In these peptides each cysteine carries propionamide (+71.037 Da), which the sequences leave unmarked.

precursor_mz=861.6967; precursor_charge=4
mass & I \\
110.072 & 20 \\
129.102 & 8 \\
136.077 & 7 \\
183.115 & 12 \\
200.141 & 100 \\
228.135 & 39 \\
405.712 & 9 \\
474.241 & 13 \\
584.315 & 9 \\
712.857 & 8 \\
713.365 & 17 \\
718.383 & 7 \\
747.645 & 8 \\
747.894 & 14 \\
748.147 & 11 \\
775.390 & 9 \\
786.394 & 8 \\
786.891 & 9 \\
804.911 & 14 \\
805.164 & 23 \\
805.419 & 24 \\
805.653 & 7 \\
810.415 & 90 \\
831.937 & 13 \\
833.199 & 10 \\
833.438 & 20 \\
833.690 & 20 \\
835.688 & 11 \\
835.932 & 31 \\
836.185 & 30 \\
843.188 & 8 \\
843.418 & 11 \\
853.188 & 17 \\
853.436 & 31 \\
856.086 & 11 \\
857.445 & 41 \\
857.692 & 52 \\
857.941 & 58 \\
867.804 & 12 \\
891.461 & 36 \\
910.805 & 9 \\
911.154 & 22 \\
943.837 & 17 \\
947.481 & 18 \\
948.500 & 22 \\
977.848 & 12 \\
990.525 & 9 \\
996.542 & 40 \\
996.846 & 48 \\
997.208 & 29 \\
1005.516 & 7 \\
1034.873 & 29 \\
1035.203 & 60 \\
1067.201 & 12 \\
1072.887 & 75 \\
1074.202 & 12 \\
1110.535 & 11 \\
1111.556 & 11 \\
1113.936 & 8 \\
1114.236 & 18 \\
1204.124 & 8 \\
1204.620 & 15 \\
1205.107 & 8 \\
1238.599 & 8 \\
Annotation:
110.072: H immonium
136.077: Y immonium
200.141: a2
228.135: b2
405.712: y8^2
474.241: y9^2
584.315: y6
712.857: y13^2
713.365: y7
775.390: b14^2
786.394: y14^2
786.891: y14^2 iso1
804.911: y29^4
805.164: y29^4 iso1
805.419: y29^4 iso2
810.415: y8
831.937: b15^2
857.445: precursor-17^4
857.692: precursor-17^4 iso1
857.941: precursor-17^4 iso2
867.804: y23^3
891.461: y16^2
910.805: y24^3
911.154: b24^3
943.837: y25^3
947.481: y9
977.848: b26^3
996.542: y27^3
1005.516: y18^2
1034.873: y28^3
1035.203: y28^3 iso1
1072.887: y29^3
1110.535: y10
1238.599: y11
Possible identities:
  NLNDGTVEGIRHKDLPLFSVQYHPEASPGPR | 0.99
Modified residues: none | Chemical formula: C152H235N45O47 | Precursor mass error: +5.7 ppm | Explained intensity: 66% | Bonds covered: 18 of 30 | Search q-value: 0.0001 | Protein: Carbamoyl phosphate synthase small chain (carA, A0A1M6BSX3) | Observed mass: 3442.758 Da | Stretches of unproven order: N1-L2, G5-T6, G9-K13, P16-L17, S19-V20, S27-R31

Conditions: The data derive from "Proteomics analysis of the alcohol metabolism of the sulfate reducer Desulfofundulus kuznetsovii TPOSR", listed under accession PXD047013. Derived from Desulfofundulus sp. TPOSR. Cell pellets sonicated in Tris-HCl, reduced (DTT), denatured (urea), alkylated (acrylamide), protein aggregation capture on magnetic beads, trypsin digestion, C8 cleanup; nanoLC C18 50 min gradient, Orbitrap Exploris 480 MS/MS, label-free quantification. Conditions of this sample: strain: TPOSR (DSM 110707); genome: GCF_011393055.1; material: cells; treatment: lactate (20 mM) as electron donor; time: mid-exponential phase. The peptides result from digestion with trypsin. Run on Orbitrap Exploris 480, fragmented with HCD.